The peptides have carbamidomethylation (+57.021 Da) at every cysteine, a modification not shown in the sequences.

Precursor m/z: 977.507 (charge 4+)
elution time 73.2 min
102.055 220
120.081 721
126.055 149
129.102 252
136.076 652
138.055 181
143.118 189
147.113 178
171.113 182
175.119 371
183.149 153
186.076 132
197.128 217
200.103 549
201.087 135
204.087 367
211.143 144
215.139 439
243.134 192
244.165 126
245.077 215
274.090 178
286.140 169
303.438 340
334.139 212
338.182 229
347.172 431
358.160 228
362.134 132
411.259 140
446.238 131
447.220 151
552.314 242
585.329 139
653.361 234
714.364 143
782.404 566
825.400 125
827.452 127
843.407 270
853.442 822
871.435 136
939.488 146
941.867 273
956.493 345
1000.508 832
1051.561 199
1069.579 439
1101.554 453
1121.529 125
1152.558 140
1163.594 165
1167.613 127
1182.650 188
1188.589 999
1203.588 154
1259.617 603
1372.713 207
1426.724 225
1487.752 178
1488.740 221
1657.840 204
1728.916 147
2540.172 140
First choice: ELAETGLELLLDEIYDTIFAGLDLASTFAETTLYR [highly likely, 90%]
Modified residues: none; Calculated mass: 3905.9714 Da; Intensity explained: 63%; Bonds covered: 19 of 34; Precursor neutral mass: 3905.999 Da; Residues the ladder does not order: E1-L2, A3-L7, D12-E13, I14-A20, G21-D23, T32-L33
Peak labels:
102.055 220 (a1)
120.081 721 (Imm-F)
126.055 149 (none)
129.102 252 (none)
136.076 652 (Imm-Y)
138.055 181 (none)
143.118 189 (internal-GL-CO)
147.113 178 (none)
171.113 182 (internal-GL)
175.119 371 (y1)
183.149 153 (none)
186.076 132 (none)
197.128 217 (none)
200.103 549 (none)
201.087 135 (internal-AE)
204.087 367 (none)
211.143 144 (none)
215.139 439 (a2)
243.134 192 (b2)
244.165 126 (none)
245.077 215 (internal-DE)
274.090 178 (none)
286.140 169 (internal-GLD)
303.438 340 (none)
334.139 212 (none)
338.182 229 (y2)
347.172 431 (none)
358.160 228 (internal-LDE)
362.134 132 (none)
411.259 140 (none)
446.238 131 (none)
447.220 151 (none)
552.314 242 (y4)
585.329 139 (none)
653.361 234 (y5)
714.364 143 (b7)
782.404 566 (y6)
825.400 125 (b8-H2O)
827.452 127 (none)
843.407 270 (b8)
853.442 822 (y7)
871.435 136 (none)
939.488 146 (none)
941.867 273 (none)
956.493 345 (b9)
1000.508 832 (y8)
1051.561 199 (b10-H2O)
1069.579 439 (b10)
1101.554 453 (y9)
1121.529 125 (none)
1152.558 140 (none)
1163.594 165 (none)
1167.613 127 (none)
1182.650 188 (b11)
1188.589 999 (y10)
1203.588 154 (none)
1259.617 603 (y11)
1372.713 207 (y12)
1426.724 225 (b13)
1487.752 178 (none)
1488.740 221 (none)
1657.840 204 (y15)
1728.916 147 (none)
2540.172 140 (none)

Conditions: The digest was prepared with trypsin. Data acquired on Q Exactive HF-X.